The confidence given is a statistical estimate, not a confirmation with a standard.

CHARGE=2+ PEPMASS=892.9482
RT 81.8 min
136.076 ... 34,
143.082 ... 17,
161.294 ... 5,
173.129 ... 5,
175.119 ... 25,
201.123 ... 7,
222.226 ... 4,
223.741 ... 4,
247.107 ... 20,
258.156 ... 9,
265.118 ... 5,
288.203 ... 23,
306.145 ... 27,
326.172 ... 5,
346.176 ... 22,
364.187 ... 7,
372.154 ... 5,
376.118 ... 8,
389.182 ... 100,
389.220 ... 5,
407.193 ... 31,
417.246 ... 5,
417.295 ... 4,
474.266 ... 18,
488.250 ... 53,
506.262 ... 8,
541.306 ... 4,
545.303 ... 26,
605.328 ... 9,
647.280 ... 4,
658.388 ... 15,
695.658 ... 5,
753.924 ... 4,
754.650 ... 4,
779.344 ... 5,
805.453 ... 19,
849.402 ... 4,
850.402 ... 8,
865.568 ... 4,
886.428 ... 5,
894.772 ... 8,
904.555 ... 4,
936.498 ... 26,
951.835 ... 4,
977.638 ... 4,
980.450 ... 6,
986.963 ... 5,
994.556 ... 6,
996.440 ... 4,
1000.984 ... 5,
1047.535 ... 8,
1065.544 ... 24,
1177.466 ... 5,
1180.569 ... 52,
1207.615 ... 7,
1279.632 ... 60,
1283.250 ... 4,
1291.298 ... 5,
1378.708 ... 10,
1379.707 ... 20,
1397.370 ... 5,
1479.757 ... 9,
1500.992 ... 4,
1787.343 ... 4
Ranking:
* [Carbamyl]-VYTVVDEMFLAGEIR, probability 99%
Modified residues: carbamylation on the N-terminus | Error: +0.2 ppm | Share of listed intensity explained: 80% | Cleavages seen: 14 of 14 | Neutral mass: 1783.882 Da | Order not shown by the fragments: none
Interpreted peaks: Y immonium 136.076; b(1) 143.082; int TV-CO 173.129; y(1) 175.119; int TV 201.123; int YT-H2O 247.107; int YT 265.118; y(2) 288.203; b(2) 306.145; int YTV-H2O 346.176; int YTV 364.187; int DEM 376.118; b(3)-H2O 389.182; int FLAG 389.220; b(3) 407.193; y(3) 417.246; y(4) 474.266; b(4)-H2O 488.250; b(4) 506.262; y(5) 545.303; b(5) 605.328; y(6) 658.388; y(7) 805.453; b(7) 849.402; y(8) 936.498; b(8) 980.450; y(9)-H2O 1047.535; y(9) 1065.544; y(10) 1180.569; y(11) 1279.632; y(12) 1378.708; y(13) 1479.757

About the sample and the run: organism=Homo sapiens. The sample: clinical group: histologically normal; time: adult; material: CD4+ T cells; extract: basic reversed-phase peptide fractionation; method: basic reversed-phase fractionation, LTQ Orbitrap Elite; fraction: 19. The protein sample was treated with trypsin for digestion. Which fragmentation method? HCD.